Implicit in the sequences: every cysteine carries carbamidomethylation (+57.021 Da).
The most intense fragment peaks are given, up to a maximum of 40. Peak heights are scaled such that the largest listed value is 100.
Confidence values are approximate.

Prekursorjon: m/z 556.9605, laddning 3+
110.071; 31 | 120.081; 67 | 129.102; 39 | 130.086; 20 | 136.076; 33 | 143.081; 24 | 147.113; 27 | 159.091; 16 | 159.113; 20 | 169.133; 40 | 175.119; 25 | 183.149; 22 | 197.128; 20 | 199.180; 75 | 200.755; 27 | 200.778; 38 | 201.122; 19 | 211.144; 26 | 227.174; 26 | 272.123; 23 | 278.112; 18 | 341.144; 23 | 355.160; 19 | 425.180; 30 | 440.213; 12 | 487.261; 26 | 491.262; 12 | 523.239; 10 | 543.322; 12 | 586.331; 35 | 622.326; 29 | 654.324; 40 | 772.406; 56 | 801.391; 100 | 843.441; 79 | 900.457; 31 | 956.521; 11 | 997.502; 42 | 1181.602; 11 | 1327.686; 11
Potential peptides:
1. ISVDGVTPVFYNMVK	confident, 99%
Elemental formula: C77H121N17O22S; Monoisotopic mass: 1667.8593 Da; Precursor mass error: +0.2 ppm; Bond coverage: 7 of 14; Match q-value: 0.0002; Protein match: Lysosomal aspartic protease (409341, A0A7M7R743); Neutral mass: 1667.860 Da
Annotation:
110.071; 31 "n/a" | 120.081; 67 "F immonium" | 129.102; 39 "y1-H2O" | 130.086; 20 "y1-NH3" | 136.076; 33 "Y immonium" | 143.081; 24 "n/a" | 147.113; 27 "y1" | 159.091; 16 "n/a" | 159.113; 20 "n/a" | 169.133; 40 "n/a" | 175.119; 25 "n/a" | 183.149; 22 "n/a" | 197.128; 20 "n/a" | 199.180; 75 "n/a" | 200.755; 27 "n/a" | 200.778; 38 "n/a" | 201.122; 19 "b2" | 211.144; 26 "n/a" | 227.174; 26 "n/a" | 272.123; 23 "internal VDG" | 278.112; 18 "n/a" | 341.144; 23 "n/a" | 355.160; 19 "n/a" | 425.180; 30 "internal FYN" | 440.213; 12 "n/a" | 487.261; 26 "n/a" | 491.262; 12 "y4" | 523.239; 10 "n/a" | 543.322; 12 "n/a" | 586.331; 35 "n/a" | 622.326; 29 "n/a" | 654.324; 40 "y5" | 772.406; 56 "n/a" | 801.391; 100 "y6" | 843.441; 79 "n/a" | 900.457; 31 "y7" | 956.521; 11 "n/a" | 997.502; 42 "y8" | 1181.602; 11 "n/a" | 1327.686; 11 "n/a"

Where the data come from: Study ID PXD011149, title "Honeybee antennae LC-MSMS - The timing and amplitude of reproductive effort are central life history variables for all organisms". The sample material stems from Apis mellifera. Digestion was done with trypsin. Spectra from Q Exactive.